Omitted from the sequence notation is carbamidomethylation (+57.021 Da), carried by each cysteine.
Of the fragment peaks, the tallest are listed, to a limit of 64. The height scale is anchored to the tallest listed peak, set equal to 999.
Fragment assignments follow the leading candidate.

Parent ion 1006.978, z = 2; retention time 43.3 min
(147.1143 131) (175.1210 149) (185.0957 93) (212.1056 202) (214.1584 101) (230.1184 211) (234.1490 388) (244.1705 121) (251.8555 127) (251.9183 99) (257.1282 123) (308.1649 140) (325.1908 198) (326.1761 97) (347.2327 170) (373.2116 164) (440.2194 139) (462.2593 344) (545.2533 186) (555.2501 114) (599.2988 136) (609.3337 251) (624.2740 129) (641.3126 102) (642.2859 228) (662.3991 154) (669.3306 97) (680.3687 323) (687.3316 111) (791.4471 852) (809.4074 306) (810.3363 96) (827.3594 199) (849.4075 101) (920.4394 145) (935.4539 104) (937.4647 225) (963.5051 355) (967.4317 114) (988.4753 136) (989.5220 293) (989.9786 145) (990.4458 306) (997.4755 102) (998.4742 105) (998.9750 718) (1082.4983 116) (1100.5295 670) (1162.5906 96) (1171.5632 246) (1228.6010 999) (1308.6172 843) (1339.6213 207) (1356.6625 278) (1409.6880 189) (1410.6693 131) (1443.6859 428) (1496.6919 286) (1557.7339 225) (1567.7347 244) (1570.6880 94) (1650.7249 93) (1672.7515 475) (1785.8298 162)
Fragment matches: y1 +K at 147.1143, y4 +CHT at 545.2533, y7 +YQV at 935.4539, y10 +PEF at 1308.6172, y11 +T at 1409.6880, y12 +S at 1496.6919, y13 +A at 1567.7347, b8-18 at 687.3316, parent-17^2 at 998.4742
Best match: GGSMLASTPEFYQVCHTK (medium, 80%); something unlisted (very low, 20%)

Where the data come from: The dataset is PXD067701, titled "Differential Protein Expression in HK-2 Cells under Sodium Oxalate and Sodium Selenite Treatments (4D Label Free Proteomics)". Sample organism: Homo sapiens. The sample: strain: HK-2; material: cells; treatment: sodium oxalate. Protease: trypsin. Measured on Q Exactive (HCD).